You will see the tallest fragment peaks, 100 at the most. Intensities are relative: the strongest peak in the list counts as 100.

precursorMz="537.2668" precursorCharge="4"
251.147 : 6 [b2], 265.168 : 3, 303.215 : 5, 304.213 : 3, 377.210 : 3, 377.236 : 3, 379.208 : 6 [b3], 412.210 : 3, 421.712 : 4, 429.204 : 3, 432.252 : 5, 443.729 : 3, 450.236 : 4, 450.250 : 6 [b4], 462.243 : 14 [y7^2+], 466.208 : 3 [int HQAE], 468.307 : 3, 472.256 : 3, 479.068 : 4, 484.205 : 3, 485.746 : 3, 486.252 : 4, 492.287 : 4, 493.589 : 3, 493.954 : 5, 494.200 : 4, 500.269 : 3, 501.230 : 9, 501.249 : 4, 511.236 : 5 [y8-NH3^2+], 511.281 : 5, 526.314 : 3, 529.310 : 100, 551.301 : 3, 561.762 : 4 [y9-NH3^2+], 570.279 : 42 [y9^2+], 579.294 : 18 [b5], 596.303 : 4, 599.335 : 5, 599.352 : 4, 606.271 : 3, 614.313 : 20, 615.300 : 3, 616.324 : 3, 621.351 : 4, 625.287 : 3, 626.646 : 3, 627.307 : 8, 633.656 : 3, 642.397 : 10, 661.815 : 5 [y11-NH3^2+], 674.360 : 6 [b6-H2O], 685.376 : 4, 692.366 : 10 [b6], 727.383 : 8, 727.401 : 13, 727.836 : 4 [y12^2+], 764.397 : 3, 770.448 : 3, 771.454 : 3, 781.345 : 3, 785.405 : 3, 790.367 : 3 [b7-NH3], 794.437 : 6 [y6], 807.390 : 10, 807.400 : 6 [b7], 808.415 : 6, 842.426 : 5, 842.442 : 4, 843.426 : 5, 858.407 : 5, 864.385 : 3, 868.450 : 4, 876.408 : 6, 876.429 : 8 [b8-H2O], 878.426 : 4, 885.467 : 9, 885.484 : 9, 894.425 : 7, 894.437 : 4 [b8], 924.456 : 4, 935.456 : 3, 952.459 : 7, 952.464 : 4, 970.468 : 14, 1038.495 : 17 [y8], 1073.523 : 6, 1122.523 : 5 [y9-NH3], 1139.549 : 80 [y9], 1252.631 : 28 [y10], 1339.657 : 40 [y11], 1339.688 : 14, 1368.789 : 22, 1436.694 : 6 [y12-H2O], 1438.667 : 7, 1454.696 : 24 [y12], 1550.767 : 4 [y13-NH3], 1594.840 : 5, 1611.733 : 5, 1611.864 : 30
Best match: LHQAELDSITDEGKRYDR, almost certain
Formula: C90H144N28O33; Calculated mass: 2145.0451 Da; Mass error: -3.2 ppm; Explained intensity: 41%; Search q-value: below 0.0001; Organism: Chryseobacterium nematophagum

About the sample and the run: Material from Chryseobacterium nematophagum was analysed. Enzymatic digestion was performed using trypsin. The instrument used was timsTOF HT.